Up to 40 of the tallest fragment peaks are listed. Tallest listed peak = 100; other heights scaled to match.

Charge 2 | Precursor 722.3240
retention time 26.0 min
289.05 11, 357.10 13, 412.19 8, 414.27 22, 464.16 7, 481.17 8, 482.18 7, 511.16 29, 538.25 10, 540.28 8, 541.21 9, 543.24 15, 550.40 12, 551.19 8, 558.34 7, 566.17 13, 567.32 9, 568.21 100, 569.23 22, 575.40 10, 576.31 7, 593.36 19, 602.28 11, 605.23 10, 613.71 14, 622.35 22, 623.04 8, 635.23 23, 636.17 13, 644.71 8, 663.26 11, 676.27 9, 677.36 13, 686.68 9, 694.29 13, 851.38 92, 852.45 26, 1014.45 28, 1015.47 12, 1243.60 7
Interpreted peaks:
- 538.25: y4
- 851.38: y7
- 1014.45: y8
- 1243.60: y10
- 622.35: y10 2+
- 593.36: b5
- 635.23: y5-H2O
- 412.19: b4-H2O
- 575.40: b5-H2O
- 636.17: y5-H2O M+1
- 852.45: y7 M+1
- 1015.47: y8 M+1
Match: TVTQYPTDEM[Oxidation]SR
How sure: 90%
Mods: oxidation on M10; Calculated monoisotopic mass: 1442.6348 Da; Backbone bonds with an ion: 4 of 11; From protein: Retrotransposon hot spot (RHS) protein (TCDM_11175, V5B117); Residues: 494-505; Precursor neutral mass: 1442.633 Da; Residues whose order the peaks leave open: T1-V2, T3-Q4, P6-D8, E9-R12

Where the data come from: Sample species: Trypanosoma cruzi Dm28c. Conditions of this sample: strain: Dm28c; treatment: pull-down bait TceIF4AIII. Digestion was done with trypsin. The instrument used was LTQ Orbitrap XL ETD. Fragment tolerance: 0.5 m/z.